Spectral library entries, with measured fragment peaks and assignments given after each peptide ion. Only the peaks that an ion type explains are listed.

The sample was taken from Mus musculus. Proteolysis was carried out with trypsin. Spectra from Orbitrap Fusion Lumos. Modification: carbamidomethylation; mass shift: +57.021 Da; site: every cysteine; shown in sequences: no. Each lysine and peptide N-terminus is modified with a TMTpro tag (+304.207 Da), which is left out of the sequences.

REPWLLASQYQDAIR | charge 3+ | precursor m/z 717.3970
[101.0714,25] Q immonium
[112.0877,13] R-17 immonium
[136.0762,30] Y immonium
[158.0930,18] y(1)-17
[159.0918,22] W immonium
[175.1198,100] y(1)
[271.1779,13] y(2)-17
[288.2046,17] y(2)
[359.2416,95] y(3)
[437.2481,18] b(4)(2+)
[493.7926,24] b(5)(2+)
[573.3347,34] b(2)-17
[585.8550,20] b(7)(2+)
[693.4039,19] b(9)(2+)
[693.9028,23] b(9)(2+) M+1
[765.3923,31] y(6)
[836.4380,17] y(14)-18(2+)
[856.4688,22] b(4)-17
[969.5485,16] b(5)-17
[980.4840,42] y(8)
[1051.5222,51] y(9)
[1164.6067,36] y(10)
[1560.8354,20] y(13)
[1561.8301,26] y(13) M+1
Est. probability: 0.99

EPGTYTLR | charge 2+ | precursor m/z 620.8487
[102.0554,5] E immonium
[136.0762,59] Y immonium
[158.0931,7] y(1)-17
[175.1197,48] y(1)
[238.1198,7] internal PGT-18
[256.1302,10] internal PGT
[271.1771,7] y(2)-17
[288.2046,6] y(2)
[305.2161,13] whole tag
[406.2641,10] a(1)
[419.1931,6] internal PGTY
[434.2592,37] b(1)
[520.2438,6] internal PGTYT
[552.3197,5] y(4)
[588.3342,7] b(3)
[633.3268,5] internal PGTYTL
[661.3902,5] a(4)
[671.3729,8] b(4)-18
[689.3812,16] b(4)
[789.4297,5] y(7)-18
[790.4138,24] y(7)-17
[807.4393,100] y(7)
[852.4446,8] b(5)
[953.5013,6] b(6)
Est. probability: 0.99

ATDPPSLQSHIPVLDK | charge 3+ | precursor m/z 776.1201
[110.0718,100] H immonium
[169.1354,8] internal PV-28
[197.1285,7] internal PV
[251.1507,6] internal HI
[305.2156,20] whole tag
[451.3227,35] y(1)
[477.3016,8] b(2)
[523.2916,8] internal PPSLQ
[566.3502,14] y(2)
[592.3276,97] b(3)
[660.8564,6] b(10)-18(2+)
[679.4370,13] y(3)
[689.3866,12] b(4)
[873.4788,7] b(6)
[875.5584,35] y(5)
[1114.6252,7] b(8)
Est. probability: 0.99

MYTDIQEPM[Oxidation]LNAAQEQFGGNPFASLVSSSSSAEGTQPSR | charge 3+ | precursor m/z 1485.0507
[175.1194,17] y(1)
[245.1296,13] y(2)-17
[258.1083,20] internal QE
[316.1674,15] internal PFA
[342.1812,13] y(3)-17
[359.2064,59] y(3)
[385.1876,12] internal NAAQ
[436.2586,39] b(1)
[487.2662,26] y(4)
[599.3210,13] b(2)
[615.3502,13] internal PFASLV
[645.3370,48] y(6)
[700.3658,16] b(3)
[774.3737,16] y(7)
[815.3941,92] b(4)
[845.4102,22] y(8)
[928.4818,66] b(5)
[932.4493,18] y(9)
[1019.4784,20] y(10)
[1056.5520,54] b(6)
[1106.5162,27] y(11)
[1157.5933,16] a(7)
[1185.5912,100] b(7)
[1193.5546,35] y(12)
[1280.5680,78] y(13)
[1379.6550,40] y(14)
[1579.7854,24] y(16)
Est. probability: 0.90

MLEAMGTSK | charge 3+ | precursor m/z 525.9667
[102.0558,21] E immonium
[104.0531,41] M immonium
[305.2162,28] whole tag
[339.7119,8] y(4)-18(2+)
[436.2579,31] b(1)
[451.3218,56] y(1)
[538.3563,34] y(2)
[549.3430,29] b(2)
[639.4028,10] y(3)
[650.3879,13] a(3)
[678.3862,100] b(3)
[696.4232,20] y(4)
[721.4256,10] a(4)
[749.4223,55] b(4)
Est. probability: 0.99